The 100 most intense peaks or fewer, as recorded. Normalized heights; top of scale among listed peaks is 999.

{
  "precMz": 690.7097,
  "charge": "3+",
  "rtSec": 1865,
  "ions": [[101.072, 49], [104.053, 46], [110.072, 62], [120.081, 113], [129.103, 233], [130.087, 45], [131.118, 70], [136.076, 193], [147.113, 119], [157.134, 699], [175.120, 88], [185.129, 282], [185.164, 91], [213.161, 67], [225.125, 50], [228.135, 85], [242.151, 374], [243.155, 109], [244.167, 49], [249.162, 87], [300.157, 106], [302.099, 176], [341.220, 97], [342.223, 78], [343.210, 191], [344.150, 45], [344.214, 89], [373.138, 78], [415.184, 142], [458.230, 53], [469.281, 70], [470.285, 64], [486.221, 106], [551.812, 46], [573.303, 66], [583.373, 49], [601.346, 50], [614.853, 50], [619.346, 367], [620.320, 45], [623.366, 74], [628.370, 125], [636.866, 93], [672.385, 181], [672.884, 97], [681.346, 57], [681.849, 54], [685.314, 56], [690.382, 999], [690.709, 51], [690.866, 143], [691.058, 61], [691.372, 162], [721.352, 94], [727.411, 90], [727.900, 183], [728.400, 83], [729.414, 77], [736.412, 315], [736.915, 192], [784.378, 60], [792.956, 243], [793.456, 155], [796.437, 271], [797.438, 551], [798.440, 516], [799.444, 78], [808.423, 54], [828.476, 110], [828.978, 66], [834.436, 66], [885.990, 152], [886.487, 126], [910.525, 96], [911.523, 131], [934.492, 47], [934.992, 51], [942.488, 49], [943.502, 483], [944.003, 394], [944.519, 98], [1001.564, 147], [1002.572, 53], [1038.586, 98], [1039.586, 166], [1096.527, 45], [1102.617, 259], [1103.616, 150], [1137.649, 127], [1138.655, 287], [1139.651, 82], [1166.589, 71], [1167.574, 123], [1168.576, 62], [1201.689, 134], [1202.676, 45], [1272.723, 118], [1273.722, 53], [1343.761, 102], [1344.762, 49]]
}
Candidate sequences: {"ALDDAIQAAVTGSKTPAEALK": 0.99}
Modifications: none
Chemical formula: C89H152N24O32
Calculated monoisotopic mass: 2069.1004 Da
Protein match: ABC transporter, periplasmic substrate-binding protein (DVU_3162, Q725I7)
Position in protein: 396-416
Fragment matches: 101.072 -> Q immonium; 129.103 -> y1-H2O; 130.087 -> y1-NH3; 147.113 -> y1; 157.134 -> a2; 185.129 -> b2; 300.157 -> b3; 302.099 -> internal DDA; 344.150 -> internal LDD; 415.184 -> b4; 458.230 -> a5; 486.221 -> b5; 551.812 -> y11(2+); 601.346 -> y12(2+); 628.370 -> y6; 636.866 -> y13(2+); 672.385 -> y14(2+); 672.884 -> y14(2+) 13C; 690.709 -> parent(3+); 727.411 -> y15-H2O(2+); 727.900 -> y15-NH3(2+); 728.400 -> y15-NH3(2+) 13C; 729.414 -> y7; 736.412 -> y15(2+); 736.915 -> y15(2+) 13C; 792.956 -> y16(2+); 793.456 -> y16(2+) 13C; 828.476 -> y17(2+); 828.978 -> y17(2+) 13C; 885.990 -> y18(2+); 886.487 -> y18(2+) 13C; 934.492 -> y19-H2O(2+); 934.992 -> y19-H2O(2+) 13C; 943.502 -> y19(2+); 944.003 -> y19(2+) 13C; 1001.564 -> y10; 1002.572 -> y10 13C; 1102.617 -> y11; 1103.616 -> y11 13C; 1201.689 -> y12; 1272.723 -> y13; 1273.722 -> y13 13C; 1343.761 -> y14; 1344.762 -> y14 13C
Likely also present: IQVQLPGLADPAR [z=2] - 175.120 -> y1; 242.151 -> b2; 341.220 -> b3; 343.210 -> y3; 469.281 -> b4; 796.437 -> y8

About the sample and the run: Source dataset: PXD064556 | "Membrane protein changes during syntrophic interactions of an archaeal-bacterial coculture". Species listed for the study: Nitratidesulfovibrio vulgaris str. Hildenborough and Methanococcus maripaludis S2. The sample: material: whole cells; medium: CCMA medium, anaerobic, 37 °C; time: stationary phase. Peptides were generated by digestion with trypsin. Precursors were fragmented using HCD; instrument: Orbitrap Exploris 480.